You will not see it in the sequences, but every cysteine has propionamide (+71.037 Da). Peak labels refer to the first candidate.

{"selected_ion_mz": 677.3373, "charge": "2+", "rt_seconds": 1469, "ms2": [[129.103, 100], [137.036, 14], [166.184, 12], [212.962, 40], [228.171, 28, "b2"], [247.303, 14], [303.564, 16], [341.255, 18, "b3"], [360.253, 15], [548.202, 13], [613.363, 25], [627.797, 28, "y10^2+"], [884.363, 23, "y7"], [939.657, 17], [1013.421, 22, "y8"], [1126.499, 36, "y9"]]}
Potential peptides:
#1 VKLETYNDESR (highly likely)
Molecular formula: C57H92N16O22
Error: +2.1 ppm
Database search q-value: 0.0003
From protein: Replication protein A subunit (RPA1, Q0VCV0)
Position in protein: 576-586
Species: Bos taurus
Neutral mass: 1352.660 Da
Order not shown by the fragments: T5-R11

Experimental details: Source species: Bos taurus. Conditions of this sample: strain: German Holstein; material: kidney cortex and medulla; medium: total mixed ration, 15% crude protein. The digesting enzyme was trypsin. Which instrument? Q Exactive HF.